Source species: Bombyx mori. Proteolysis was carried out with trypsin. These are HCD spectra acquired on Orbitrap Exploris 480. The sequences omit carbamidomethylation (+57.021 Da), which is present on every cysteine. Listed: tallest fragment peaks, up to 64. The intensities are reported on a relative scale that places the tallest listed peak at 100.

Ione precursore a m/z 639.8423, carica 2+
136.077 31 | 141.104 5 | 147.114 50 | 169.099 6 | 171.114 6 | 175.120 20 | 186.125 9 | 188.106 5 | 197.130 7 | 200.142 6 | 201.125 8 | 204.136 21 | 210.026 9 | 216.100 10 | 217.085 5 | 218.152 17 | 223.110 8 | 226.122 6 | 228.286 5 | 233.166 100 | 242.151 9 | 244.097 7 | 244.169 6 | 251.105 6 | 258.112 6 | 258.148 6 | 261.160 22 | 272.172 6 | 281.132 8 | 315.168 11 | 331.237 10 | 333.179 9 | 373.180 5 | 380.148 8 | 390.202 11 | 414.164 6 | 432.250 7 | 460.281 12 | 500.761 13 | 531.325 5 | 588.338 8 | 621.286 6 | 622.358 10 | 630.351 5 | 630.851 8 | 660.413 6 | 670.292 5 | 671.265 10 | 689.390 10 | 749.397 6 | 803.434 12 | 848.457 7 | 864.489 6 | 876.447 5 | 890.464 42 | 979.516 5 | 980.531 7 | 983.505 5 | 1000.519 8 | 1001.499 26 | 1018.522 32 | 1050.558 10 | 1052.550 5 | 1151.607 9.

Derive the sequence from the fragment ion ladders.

The 2+ precursor ion, m/z 639.8423, has neutral mass 1277.670 Da.

y ladder, starting at 19.018 for water plus a proton, read from the C-terminus:
y1 147.114: +128.096 = K
y2 218.152: +71.038 = A
y3 331.237: +113.085 = L/I
y4 460.281: +129.044 = E
y5 588.338: +128.057 = Q
y6 689.390: +101.052 = T
y7 803.434: +114.044 = N
y8 890.464: +87.030 = S
y9 1018.522: +128.058 = Q
Remaining mass between the last y ion and MH+: 260.16 = a mass that would fit F + L/I

The steps fix <260.16>QSNTQELAK, where a mass stands for residues that they leave open. L is written for L/I.

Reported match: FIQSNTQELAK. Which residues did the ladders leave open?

Gap 260.16 -> FI (260.152)
Peptide mass: 1277.662 Da (calculated).

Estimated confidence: very high
Interpreted peaks: {"147.114": "y1+", "188.106": "internal QS-CO", "200.142": "y2-H2O+", "201.125": "y2-NH3+", "216.100": "internal QS", "218.152": "y2+", "233.166": "a2+", "242.151": "internal IQ", "258.112": "internal QE", "261.160": "b2+", "331.237": "y3+", "460.281": "y4+", "500.761": "y9-H2O++", "588.338": "y5+", "689.390": "y6+", "803.434": "y7+", "890.464": "y8+", "1000.519": "y9-H2O+", "1001.499": "y9-NH3+", "1018.522": "y9+"}